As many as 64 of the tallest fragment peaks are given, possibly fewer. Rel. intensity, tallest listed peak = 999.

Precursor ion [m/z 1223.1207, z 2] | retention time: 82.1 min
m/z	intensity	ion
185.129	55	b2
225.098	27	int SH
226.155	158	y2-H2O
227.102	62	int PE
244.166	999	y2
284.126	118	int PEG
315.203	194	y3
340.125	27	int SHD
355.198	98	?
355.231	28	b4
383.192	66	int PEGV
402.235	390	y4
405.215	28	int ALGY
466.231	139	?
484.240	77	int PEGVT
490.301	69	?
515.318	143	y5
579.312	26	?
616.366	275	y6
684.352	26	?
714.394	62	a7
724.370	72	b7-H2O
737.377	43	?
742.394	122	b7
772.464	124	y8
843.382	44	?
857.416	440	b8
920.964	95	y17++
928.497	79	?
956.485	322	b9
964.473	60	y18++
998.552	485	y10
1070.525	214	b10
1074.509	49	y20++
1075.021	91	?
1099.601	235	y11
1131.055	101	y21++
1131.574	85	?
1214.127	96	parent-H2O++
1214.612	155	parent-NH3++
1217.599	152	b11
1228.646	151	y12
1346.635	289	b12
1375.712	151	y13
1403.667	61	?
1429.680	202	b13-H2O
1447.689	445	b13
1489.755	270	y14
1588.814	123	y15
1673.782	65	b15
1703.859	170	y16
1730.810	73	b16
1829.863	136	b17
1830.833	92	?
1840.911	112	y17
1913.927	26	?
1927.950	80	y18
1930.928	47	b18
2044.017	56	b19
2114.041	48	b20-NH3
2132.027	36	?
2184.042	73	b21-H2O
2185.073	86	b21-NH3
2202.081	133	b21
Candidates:
1) LALGYSHDVNFETPEGVTISAPK [99%]
Elemental formula: C110H169N27O36
Monoisotopic mass: 2444.2224 Da
Explained intensity: 90%
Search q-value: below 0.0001
Protein: Large ribosomal subunit protein uL6 (rplF, A1B042)
Protein's organism: Paracoccus denitrificans

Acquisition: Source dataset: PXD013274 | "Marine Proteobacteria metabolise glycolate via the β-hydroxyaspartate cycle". Material from Paracoccus denitrificans PD1222 was analysed. The sample: strain: PD1222; material: cells; time: mid-exponential phase; extract: SDS lysate, tryptic peptides (SP3). Protein digestion was performed with trypsin. Instrument of acquisition: Q Exactive.